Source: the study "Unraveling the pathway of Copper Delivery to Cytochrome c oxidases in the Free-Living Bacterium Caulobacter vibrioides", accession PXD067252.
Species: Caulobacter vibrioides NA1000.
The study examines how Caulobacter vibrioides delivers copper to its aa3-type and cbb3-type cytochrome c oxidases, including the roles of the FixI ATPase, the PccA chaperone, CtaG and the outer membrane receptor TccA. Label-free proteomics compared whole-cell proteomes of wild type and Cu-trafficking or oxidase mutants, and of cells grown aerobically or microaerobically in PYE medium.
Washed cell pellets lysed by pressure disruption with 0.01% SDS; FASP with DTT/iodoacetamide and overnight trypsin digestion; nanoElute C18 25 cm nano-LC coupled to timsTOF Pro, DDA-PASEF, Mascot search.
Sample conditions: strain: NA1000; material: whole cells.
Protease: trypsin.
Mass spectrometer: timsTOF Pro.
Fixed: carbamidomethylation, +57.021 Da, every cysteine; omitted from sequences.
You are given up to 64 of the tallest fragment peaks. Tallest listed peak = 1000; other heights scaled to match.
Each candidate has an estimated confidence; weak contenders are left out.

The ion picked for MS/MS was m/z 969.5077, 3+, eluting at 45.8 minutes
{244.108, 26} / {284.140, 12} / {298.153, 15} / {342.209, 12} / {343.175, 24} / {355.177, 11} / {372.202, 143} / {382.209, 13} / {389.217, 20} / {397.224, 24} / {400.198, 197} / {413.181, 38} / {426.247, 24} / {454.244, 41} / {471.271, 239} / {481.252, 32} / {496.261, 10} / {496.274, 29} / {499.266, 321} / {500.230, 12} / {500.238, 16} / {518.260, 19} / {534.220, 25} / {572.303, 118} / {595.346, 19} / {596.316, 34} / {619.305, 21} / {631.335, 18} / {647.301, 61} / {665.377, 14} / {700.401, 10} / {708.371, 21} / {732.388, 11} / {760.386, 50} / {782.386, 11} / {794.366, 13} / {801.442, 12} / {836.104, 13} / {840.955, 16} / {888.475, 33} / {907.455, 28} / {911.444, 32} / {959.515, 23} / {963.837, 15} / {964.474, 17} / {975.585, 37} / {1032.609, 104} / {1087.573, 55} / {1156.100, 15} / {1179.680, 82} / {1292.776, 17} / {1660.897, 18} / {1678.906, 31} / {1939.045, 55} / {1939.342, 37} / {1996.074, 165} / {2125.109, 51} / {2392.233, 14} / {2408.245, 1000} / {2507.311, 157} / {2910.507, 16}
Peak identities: 572.303 y6 | 700.401 y7 | 801.442 y8 | 888.475 y9 | 959.515 y10 | 1087.573 y12 | 1996.074 y21 | 2125.109 y22 | 1156.100 y23²⁺ | 2408.245 y24 | 2507.311 y25 | 400.198 b4 | 499.266 b5 | 596.316 b6 | 911.444 b8 | 481.252 b5-H2O | 372.202 a4 | 471.271 a5 | 963.837 precursor-NH3³⁺ | 244.108 int. GW | 284.140 int. PW | 343.175 int. VGW | 413.181 int. PWE | 708.371 int. PWEPVV
Ranking:
#1 GVGWVPWEPVVQAIDSVGAASTKPPSGSK (0.90)
Theoretical neutral mass: 2905.4974 Da
Mass error: +1.3 ppm
Protein match: Type I secretion outer membrane protein rsaFb (rsaFb, A0A0H3C7S5)
Position in protein: 455-483
Species: Caulobacter vibrioides
Measured neutral mass: 2905.501 Da
Order taken from the database: G1-W4, P9-V17, G18-A19, P24-K29